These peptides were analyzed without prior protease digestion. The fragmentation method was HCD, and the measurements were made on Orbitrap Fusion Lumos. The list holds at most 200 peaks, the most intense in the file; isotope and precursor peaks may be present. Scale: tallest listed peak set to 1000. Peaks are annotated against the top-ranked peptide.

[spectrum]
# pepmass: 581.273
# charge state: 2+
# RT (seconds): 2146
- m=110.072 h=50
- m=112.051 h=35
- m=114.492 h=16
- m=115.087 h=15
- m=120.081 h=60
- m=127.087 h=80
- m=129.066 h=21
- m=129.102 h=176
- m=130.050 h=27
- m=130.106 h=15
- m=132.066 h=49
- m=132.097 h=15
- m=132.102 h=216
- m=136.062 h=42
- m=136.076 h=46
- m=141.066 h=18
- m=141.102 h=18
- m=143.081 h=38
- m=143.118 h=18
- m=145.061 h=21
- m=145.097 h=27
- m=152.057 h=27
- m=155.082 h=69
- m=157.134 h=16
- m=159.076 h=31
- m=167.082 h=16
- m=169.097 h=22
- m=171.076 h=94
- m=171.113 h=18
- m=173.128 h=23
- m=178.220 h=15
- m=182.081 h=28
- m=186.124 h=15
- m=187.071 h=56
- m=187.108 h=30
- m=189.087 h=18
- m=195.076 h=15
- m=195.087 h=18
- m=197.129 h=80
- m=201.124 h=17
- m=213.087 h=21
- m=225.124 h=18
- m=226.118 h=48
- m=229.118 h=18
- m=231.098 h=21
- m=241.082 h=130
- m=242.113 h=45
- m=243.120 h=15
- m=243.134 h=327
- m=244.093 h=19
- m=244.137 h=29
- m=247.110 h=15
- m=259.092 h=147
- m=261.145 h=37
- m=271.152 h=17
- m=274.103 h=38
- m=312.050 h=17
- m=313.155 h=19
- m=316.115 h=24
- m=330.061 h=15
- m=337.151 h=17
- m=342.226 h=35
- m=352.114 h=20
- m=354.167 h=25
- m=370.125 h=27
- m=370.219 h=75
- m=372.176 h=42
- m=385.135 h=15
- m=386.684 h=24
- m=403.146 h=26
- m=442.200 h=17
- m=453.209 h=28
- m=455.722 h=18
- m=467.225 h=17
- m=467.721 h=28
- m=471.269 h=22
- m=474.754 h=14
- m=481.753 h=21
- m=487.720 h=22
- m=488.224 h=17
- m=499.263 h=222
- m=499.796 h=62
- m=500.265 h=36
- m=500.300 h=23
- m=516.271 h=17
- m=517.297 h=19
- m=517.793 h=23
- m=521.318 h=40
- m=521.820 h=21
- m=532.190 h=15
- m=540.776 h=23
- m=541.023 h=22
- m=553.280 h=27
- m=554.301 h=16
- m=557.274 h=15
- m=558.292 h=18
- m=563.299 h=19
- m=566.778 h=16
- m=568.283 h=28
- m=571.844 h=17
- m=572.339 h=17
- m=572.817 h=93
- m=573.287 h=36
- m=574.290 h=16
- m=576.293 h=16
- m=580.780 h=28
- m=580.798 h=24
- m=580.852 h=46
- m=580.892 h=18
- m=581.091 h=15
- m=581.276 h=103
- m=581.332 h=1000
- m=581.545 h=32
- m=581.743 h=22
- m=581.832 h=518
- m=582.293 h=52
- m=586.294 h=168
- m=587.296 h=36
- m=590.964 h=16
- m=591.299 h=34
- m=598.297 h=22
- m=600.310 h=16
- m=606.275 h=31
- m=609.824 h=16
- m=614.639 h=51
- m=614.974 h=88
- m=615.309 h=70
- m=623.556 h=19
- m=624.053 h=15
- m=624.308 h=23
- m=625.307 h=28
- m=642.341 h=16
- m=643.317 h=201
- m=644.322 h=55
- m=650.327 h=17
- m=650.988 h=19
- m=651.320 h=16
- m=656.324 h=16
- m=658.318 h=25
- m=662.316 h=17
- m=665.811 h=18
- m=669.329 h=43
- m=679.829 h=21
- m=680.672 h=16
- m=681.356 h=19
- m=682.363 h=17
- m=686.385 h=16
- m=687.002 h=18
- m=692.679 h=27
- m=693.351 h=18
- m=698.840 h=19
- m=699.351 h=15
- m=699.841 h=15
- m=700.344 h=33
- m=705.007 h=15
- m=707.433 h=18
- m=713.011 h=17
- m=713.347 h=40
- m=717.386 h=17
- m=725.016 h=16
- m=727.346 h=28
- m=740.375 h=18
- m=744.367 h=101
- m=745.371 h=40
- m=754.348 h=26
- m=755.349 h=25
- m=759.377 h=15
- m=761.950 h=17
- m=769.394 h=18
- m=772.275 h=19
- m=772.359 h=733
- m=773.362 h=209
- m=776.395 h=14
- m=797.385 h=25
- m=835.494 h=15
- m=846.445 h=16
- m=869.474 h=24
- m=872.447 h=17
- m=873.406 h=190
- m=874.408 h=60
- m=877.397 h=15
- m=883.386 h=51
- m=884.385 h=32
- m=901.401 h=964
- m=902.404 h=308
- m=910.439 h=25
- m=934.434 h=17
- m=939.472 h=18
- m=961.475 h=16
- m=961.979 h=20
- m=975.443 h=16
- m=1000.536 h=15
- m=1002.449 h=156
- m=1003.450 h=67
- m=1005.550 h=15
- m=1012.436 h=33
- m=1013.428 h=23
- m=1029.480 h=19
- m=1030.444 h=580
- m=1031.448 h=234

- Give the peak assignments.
  901.401 b8, 772.359 b7, 1030.444 b9, 243.134 y2-H2O, 902.404 b8+i, 1031.448 b9+i, 499.263 b4, 132.102 y1, 773.362 b7+i, 643.317 b6, 873.406 a8, 586.294 b5, 1002.449 a9, 259.092 int(EE), 241.082 int(EE-H2O), 581.276 prec²⁺, 744.367 a7, 370.219 b3, 1003.450 a9+i, 874.408 a8+i, 187.071 int(GE), 644.322 b6+i, 883.386 b8-H2O, 372.176 y3-H2O, 745.371 a7+i, 274.103 int(ESG), 261.145 y2, 587.296 b5+i, 500.265 b4+i, 342.226 a3, 1012.436 b9-H2O, 884.385 b8-H2O+i, 159.076 int(GE-CO), 244.137 y2-H2O+i, 568.283 b5-H2O, 625.307 b6-H2O, 403.146 int(ESGE), 754.348 b7-H2O, 386.684 b7²⁺, 316.115 int(GEE), 471.269 a4, 231.098 int(EE-CO), 145.061 int(SG), 313.155 b6-H2O²⁺, 229.118 int(VE), 201.124 int(VE-CO), 442.200 b8-H2O²⁺, 271.152 b2

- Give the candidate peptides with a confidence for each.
  1. RNVESGEEEL - 99%

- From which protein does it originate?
  Serine/threonine-protein phosphatase PGAM5, mitochondrial (PGAM5, Q96HS1), residues 76 to 85.

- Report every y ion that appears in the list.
  y1 and y2.

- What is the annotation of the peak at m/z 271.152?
  The peak at m/z 271.152 comes from b2, that is, the first 2 residues (RN), charge 1+.

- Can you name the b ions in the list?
  b2, b3, b4, b5, b6, b7, b8 and b9.